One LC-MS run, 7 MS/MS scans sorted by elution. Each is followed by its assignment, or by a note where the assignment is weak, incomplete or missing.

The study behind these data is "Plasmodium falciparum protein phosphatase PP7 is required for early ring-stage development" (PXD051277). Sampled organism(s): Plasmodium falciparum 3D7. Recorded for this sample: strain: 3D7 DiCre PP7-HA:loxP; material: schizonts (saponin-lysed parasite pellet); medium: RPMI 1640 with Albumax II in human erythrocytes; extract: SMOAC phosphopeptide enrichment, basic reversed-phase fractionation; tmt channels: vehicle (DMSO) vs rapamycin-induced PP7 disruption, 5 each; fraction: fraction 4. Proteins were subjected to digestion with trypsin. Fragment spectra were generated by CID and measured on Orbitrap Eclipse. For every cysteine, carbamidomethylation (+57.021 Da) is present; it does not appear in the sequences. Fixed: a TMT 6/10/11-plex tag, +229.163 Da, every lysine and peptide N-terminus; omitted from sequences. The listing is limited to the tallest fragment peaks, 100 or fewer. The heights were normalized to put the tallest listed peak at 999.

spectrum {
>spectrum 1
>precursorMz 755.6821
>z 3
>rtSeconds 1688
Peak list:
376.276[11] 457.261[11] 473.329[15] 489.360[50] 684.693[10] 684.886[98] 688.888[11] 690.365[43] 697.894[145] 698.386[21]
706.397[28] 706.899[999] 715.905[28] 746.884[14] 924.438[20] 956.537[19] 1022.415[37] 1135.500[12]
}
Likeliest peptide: RDRS(ph)ENS(ph)VENTDPK
How sure: 0.25
Close rivals: RDRSENS(ph)VENT(ph)DPK (0.20); RDRS(ph)ENSVENT(ph)DPK (0.15); none of these (0.40)
Same sequence; the site is what is uncertain.
Identified fragments, assuming the first: 376.276 (y(1)), 473.329 (y(2))

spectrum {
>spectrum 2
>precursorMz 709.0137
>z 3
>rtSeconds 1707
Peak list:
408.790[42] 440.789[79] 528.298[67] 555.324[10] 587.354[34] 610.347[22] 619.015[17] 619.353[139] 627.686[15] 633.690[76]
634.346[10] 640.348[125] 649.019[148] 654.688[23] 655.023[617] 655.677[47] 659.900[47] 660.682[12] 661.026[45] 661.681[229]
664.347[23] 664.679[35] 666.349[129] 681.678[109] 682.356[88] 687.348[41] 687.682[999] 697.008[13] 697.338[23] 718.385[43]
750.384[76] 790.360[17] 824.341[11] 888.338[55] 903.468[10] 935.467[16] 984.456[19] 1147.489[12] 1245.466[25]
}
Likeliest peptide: NTT(ph)M(ox)DQNDM(ox)KK
How sure: 0.55
Close rivals: NT(ph)TM(ox)DQNDM(ox)KK (0.35)
Same sequence; the site is what is uncertain.
Protein: P-type sodium-transporting ATPase4 (ATP4, A0A143ZZK9) | Protein positions: 44-54
Identified fragments, assuming the first: 440.789 (y(3)++), 555.324 (y(5)++), 619.353 (y(6)++), 750.384 (y(8)++), 888.338 (b(5)), 1245.466 (b(8)), 408.790 (y(3)-CH4SO++), 587.354 (y(6)-CH4SO++), 610.347 (y(6)-H2O++), 718.385 (y(8)-CH4SO++), 528.298 (b(3)-H3PO4), 790.360 (b(5)-H3PO4), 824.341 (b(5)-CH4SO), 1147.489 (b(8)-H3PO4), 687.682 (precursor-CH4SO+++)

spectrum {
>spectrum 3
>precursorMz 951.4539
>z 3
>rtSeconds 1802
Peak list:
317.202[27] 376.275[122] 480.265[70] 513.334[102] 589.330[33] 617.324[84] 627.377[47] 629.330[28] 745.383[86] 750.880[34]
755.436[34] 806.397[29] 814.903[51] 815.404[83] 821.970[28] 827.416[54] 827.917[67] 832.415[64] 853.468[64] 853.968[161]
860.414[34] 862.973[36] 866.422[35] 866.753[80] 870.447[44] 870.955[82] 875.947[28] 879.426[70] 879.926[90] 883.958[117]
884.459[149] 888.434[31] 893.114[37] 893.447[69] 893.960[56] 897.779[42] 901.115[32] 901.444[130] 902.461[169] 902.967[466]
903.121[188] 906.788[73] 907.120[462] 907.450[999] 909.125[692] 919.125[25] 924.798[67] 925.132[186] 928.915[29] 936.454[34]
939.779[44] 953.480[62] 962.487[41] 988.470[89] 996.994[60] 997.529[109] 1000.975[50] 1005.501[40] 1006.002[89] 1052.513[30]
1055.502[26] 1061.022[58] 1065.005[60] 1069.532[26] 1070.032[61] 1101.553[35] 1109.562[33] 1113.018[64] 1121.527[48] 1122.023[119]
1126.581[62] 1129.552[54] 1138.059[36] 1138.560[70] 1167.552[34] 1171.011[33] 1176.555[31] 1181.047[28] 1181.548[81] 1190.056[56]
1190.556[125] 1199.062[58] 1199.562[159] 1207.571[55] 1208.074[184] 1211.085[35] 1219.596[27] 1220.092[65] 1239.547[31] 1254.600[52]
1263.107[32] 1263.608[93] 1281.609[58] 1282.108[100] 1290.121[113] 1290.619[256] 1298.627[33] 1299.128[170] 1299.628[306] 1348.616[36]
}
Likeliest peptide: SYHQSSS(ph)LRQNEENQQNHK
How sure: 0.60
Close rivals: SYHQSS(ph)SLRQNEENQQNHK (0.35)
Same sequence; the site is what is uncertain.
Protein: Uncharacterized protein (PF3D7_1461100, Q8IKM1) | Protein positions: 643-661
Identified fragments, assuming the first: 376.275 (y(1)), 513.334 (y(2)), 627.377 (y(3)), 755.436 (y(4)), 997.529 (y(6)), 1126.581 (y(7)), 827.416 (y(11)++), 883.958 (y(12)++), 317.202 (b(1)), 480.265 (b(2)), 617.324 (b(3)), 745.383 (b(4)), 832.415 (b(5)), 1109.562 (y(7)-NH3), 1005.501 (y(15)-H3PO4++), 1069.532 (y(16)-H3PO4++), 1138.059 (y(17)-H3PO4++), 1219.596 (y(18)-H3PO4++), 901.444 (b(6)-H2O), 988.470 (b(7)-H3PO4), 1101.553 (b(8)-H3PO4), 629.330 (b(9)-H3PO4++), 814.903 (b(12)-H3PO4++), 879.426 (b(13)-H3PO4++), 1121.527 (b(17)-H3PO4++), 1190.056 (b(18)-H3PO4++), 589.330 (a(3)), 815.404 (b(12)-H3PO4++ isotope), 827.917 (y(11)++ isotope), 879.926 (b(13)-H3PO4++ isotope), 884.459 (y(12)++ isotope), 1006.002 (y(15)-H3PO4++ isotope), 1070.032 (y(16)-H3PO4++ isotope), 1122.023 (b(17)-H3PO4++ isotope), 1138.560 (y(17)-H3PO4++ isotope), 1190.556 (b(18)-H3PO4++ isotope), 1220.092 (y(18)-H3PO4++ isotope)

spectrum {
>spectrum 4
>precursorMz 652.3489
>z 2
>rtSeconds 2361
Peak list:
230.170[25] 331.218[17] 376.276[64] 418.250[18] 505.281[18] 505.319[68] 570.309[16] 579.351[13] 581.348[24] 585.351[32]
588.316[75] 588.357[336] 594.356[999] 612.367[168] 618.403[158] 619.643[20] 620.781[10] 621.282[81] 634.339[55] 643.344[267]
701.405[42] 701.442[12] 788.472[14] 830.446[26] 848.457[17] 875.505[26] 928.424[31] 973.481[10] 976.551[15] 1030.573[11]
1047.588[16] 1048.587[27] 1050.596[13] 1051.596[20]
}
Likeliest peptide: TSST(ph)IEK
How sure: 0.95
Close rivals: none in contention
Elemental formula: C47[13C]8H97N10[15N]2O21P | Matched intensity: 32% | Protein: J domain-containing protein (PF3D7_1142100, Q8IHU4) | Protein positions: 312-318
Identified fragments: 376.276 (y(1)), 505.319 (y(2)), 618.403 (y(3)), 973.481 (y(6)), 331.218 (b(1)), 418.250 (b(2)), 505.281 (b(3)), 928.424 (b(6)), 701.442 (y(4)-H3PO4), 788.472 (y(5)-H3PO4), 875.505 (y(6)-H3PO4), 588.316 (b(4)-H3PO4), 701.405 (b(5)-H3PO4), 830.446 (b(6)-H3PO4), 643.344 (precursor-H2O++), 230.170 (tag ion)

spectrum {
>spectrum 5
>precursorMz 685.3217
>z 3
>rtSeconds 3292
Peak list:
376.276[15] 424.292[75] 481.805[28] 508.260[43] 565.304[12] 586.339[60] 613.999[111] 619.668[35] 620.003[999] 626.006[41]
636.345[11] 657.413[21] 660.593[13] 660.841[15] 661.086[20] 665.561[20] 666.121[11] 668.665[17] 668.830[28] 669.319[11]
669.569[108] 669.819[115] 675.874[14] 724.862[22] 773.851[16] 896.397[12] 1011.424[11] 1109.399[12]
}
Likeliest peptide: YDSYS(ph)S(ph)DNKK
How sure: 0.40
Close rivals: YDS(ph)YSS(ph)DNKK (0.40); YDSY(ph)SS(ph)DNKK (0.10); none of these (0.10)
Same sequence; the site is what is uncertain.
Protein: AP complex subunit beta (PF3D7_0528100, Q8I3I6) | Protein positions: 629-638
Identified fragments, assuming the first: 376.276 (y(1)), 424.292 (y(3)++), 481.805 (y(4)++), 565.304 (y(5)++), 773.851 (y(8)++), 508.260 (b(2)), 724.862 (y(8)-H3PO4++), 1109.399 (b(7)-H3PO4)

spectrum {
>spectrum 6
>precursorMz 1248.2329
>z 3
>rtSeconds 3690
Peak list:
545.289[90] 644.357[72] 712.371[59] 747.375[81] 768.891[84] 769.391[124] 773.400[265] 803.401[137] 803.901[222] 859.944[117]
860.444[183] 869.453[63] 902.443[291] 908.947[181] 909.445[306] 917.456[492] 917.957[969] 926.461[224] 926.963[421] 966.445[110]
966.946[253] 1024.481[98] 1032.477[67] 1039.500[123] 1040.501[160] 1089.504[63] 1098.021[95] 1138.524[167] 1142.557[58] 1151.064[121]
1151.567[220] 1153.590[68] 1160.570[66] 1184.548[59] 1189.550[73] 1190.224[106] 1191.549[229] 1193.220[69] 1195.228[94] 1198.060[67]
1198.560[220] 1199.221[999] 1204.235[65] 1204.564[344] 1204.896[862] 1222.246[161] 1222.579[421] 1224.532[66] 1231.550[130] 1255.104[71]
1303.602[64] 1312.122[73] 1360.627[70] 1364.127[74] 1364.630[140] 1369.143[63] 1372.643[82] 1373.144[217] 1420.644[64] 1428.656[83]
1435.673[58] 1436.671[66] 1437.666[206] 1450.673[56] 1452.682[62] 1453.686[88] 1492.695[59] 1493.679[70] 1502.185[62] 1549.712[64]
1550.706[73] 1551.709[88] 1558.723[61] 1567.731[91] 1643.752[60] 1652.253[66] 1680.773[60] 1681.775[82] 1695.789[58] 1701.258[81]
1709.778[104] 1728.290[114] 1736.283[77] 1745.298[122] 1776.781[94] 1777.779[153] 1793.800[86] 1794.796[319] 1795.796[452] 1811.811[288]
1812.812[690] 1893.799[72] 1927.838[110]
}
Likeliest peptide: NSNVEEHLRNNS(ph)IDMNNSNINNYTNQQTR
How sure: 0.99
Close rivals: none in contention
Elemental formula: C144[13C]4H238N50[15N]O59PS | Matched intensity: 36%
Identified fragments: 747.375 (y(6)), 1024.481 (y(8)), 1138.524 (y(9)), 1452.682 (y(12)), 1680.773 (y(14)), 1811.811 (y(15)), 545.289 (b(3)), 644.357 (b(4)), 773.400 (b(5)), 902.443 (b(6)), 1039.500 (b(7)), 768.891 (b(11)++), 966.445 (b(14)++), 1549.712 (y(13)-NH3), 1793.800 (y(15)-H2O), 1794.796 (y(15)-NH3), 1303.602 (y(22)-H3PO4++), 1436.671 (y(24)-H3PO4++), 1550.706 (y(26)-H3PO4++), 803.401 (b(12)-H3PO4++), 859.944 (b(13)-H3PO4++), 917.456 (b(14)-H3PO4++), 769.391 (b(11)++ isotope), 803.901 (b(12)-H3PO4++ isotope), 860.444 (b(13)-H3PO4++ isotope), 917.957 (b(14)-H3PO4++ isotope), 1040.501 (b(7) isotope), 1453.686 (y(12) isotope), 1681.775 (y(14) isotope), 1795.796 (y(15)-NH3 isotope)

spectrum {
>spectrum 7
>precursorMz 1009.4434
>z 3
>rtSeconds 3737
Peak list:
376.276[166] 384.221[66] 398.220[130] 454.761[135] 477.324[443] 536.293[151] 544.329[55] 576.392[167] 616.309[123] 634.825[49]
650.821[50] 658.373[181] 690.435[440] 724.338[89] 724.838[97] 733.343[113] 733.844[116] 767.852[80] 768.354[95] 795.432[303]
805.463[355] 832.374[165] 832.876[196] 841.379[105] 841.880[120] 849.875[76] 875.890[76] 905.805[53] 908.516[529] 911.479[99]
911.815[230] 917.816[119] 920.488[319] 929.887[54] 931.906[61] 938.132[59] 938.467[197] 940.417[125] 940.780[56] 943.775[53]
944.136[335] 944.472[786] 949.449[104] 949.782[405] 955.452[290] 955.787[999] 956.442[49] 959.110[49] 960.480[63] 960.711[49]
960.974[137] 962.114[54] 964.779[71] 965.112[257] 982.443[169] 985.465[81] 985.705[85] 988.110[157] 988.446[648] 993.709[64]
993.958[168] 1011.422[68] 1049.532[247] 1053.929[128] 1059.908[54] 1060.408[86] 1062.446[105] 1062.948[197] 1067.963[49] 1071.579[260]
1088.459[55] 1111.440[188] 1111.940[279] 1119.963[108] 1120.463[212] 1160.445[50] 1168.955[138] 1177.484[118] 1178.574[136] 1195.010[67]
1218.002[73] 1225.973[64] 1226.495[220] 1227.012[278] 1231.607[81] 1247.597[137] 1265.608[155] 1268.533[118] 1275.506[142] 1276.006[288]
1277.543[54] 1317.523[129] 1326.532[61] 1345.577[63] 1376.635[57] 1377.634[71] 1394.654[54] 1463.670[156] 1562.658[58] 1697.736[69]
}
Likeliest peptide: SLNNHIYCS(ph)M(ox)SESEEDDNVTK
How sure: 0.70
Close rivals: SLNNHIYCSM(ox)S(ph)ESEEDDNVTK (0.25)
Same sequence; the site is what is uncertain.
Protein: Uncharacterized protein (PF3D7_1025900, A0A143ZYA5) | Protein positions: 1125-1145
Identified fragments, assuming the first: 376.276 (y(1)), 477.324 (y(2)), 576.392 (y(3)), 690.435 (y(4)), 805.463 (y(5)), 920.488 (y(6)), 1049.532 (y(7)), 1178.574 (y(8)), 1265.608 (y(9)), 1394.654 (y(10)), 1059.908 (y(15)++), 544.329 (b(3)), 658.373 (b(4)), 795.432 (b(5)), 398.220 (b(5)++), 908.516 (b(6)), 454.761 (b(6)++), 1071.579 (b(7)), 536.293 (b(7)++), 1231.607 (b(8)), 616.309 (b(8)++), 1053.929 (b(15)++), 1111.440 (b(16)++), 1168.955 (b(17)++), 1225.973 (b(18)++), 1275.506 (b(19)++), 1247.597 (y(9)-H2O), 1376.635 (y(10)-H2O), 1377.634 (y(10)-NH3), 1463.670 (y(11)-H2O), 1697.736 (y(13)-H3PO4), 650.821 (b(9)-H3PO4++), 724.338 (b(10)-H3PO4++), 767.852 (b(11)-H3PO4++), 832.374 (b(12)-H3PO4++), 875.890 (b(13)-H3PO4++), 940.417 (b(14)-H3PO4++), 1062.446 (b(16)-H3PO4++), 1119.963 (b(17)-H3PO4++), 1160.445 (b(17)-NH3++), 1317.523 (b(20)-NH3++), 988.110 (precursor-CH4SO+++), 724.838 (b(10)-H3PO4++ isotope), 768.354 (b(11)-H3PO4++ isotope), 832.876 (b(12)-H3PO4++ isotope), 1060.408 (y(15)++ isotope), 1062.948 (b(16)-H3PO4++ isotope), 1111.940 (b(16)++ isotope), 1120.463 (b(17)-H3PO4++ isotope), 1276.006 (b(19)++ isotope)